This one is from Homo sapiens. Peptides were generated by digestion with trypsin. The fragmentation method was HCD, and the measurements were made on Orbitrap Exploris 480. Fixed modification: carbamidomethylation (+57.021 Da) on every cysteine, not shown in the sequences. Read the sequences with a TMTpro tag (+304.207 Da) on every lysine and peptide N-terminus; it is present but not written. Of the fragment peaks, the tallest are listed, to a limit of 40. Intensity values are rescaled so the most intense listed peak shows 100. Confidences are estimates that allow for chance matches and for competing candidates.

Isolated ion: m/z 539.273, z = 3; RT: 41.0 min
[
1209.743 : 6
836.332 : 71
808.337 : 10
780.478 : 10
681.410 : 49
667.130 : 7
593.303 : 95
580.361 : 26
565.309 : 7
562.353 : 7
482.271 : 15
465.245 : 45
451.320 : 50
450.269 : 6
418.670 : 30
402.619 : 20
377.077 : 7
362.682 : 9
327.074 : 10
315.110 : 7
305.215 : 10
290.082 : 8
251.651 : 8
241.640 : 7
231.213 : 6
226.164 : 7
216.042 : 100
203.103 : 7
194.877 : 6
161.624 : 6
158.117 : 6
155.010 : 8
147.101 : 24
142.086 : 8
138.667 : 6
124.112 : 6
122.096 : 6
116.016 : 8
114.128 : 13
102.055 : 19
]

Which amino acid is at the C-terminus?
K (lysine).

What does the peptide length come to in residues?
7 residues long.

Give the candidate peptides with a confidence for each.
CQY(ph)VTEK
Confidence: almost certain

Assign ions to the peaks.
[(451.32, "y1"), (226.16, "y1++"), (580.36, "y2"), (681.41, "y3"), (780.48, "y4"), (465.25, "b1"), (593.30, "b2"), (836.33, "b3"), (562.35, "y2-H2O"), (565.31, "a2"), (808.34, "a3"), (102.06, "Imm-E"), (216.04, "Imm-Y(ph)"), (305.22, "tag ion")]

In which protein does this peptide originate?
Fructose-bisphosphate aldolase C (ALDOC, P09972), residues 202 to 208 (other genes whose proteins hold it: 2).

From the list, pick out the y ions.
y1, y2, y3 and y4.